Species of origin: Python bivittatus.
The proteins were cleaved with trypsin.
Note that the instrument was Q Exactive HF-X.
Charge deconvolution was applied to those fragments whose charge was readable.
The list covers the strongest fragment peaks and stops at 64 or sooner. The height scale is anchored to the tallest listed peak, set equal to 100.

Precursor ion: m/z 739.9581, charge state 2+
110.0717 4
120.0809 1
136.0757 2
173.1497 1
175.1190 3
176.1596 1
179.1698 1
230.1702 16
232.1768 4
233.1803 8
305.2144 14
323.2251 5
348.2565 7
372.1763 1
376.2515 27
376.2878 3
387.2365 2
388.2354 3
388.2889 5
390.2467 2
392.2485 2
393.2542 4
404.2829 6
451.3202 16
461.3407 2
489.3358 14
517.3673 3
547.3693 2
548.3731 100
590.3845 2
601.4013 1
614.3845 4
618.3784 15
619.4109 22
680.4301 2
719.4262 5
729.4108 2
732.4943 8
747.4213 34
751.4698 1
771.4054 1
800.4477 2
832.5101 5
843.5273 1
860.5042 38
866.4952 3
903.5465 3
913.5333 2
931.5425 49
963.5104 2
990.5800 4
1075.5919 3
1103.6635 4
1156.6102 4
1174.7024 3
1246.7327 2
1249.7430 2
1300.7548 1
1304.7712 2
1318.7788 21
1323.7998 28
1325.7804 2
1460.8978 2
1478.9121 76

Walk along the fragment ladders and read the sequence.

The 2+ precursor at m/z 739.9581 corresponds to a neutral mass of 1477.902 Da.

Starting from water plus a proton (19.018), the y series reads from the C-terminus:
y1 451.3202: +432.3024 = K(+304.21)
y2 548.3731: +97.0529 = P
y3 619.4109: +71.0378 = A
y4 732.4943: +113.0834 = L/I
y6 990.5800: +258.0857 = a mass that would fit E + E
y7 1103.6635: +113.0835 = L/I
From the last y ion to the intact peptide (MH+): 375.25 = A with the terminal +304.21

From a start of one proton (1.007), the b ions read from the N-terminal end:
b1 376.2515: +375.2442 = A with the terminal +304.21
b2 489.3358: +113.0843 = L/I
b3 618.3784: +129.0426 = E
b4 747.4213: +129.0429 = E
b5 860.5042: +113.0829 = L/I
b6 931.5425: +71.0383 = A
Going from the last b ion to the whole peptide (MH+ minus water): 529.36 = maybe K(+304.21) + P; order not shown

Assigned peptide [+304.2071]-ALEELAPK[+304.2071], theoretical mass 1477.900 Da. Note that the steps do not separate L from I.

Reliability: near certain, 99%
Assigned peaks: 305.2144: intact tag, 348.2565: a1, 372.1763: int. LEE, 376.2515: b1, 451.3202: y1, 461.3407: a2, 489.3358: b2, 548.3731: y2, 590.3845: a3, 601.4013: y3-H2O, 618.3784: b3, 619.4109: y3, 719.4262: a4, 729.4108: b4-H2O, 732.4943: y4, 747.4213: b4, 832.5101: a5, 843.5273: y5-H2O, 860.5042: b5, 903.5465: a6, 913.5333: b6-H2O, 931.5425: b6, 990.5800: y6, 1103.6635: y7, 1478.9121: parent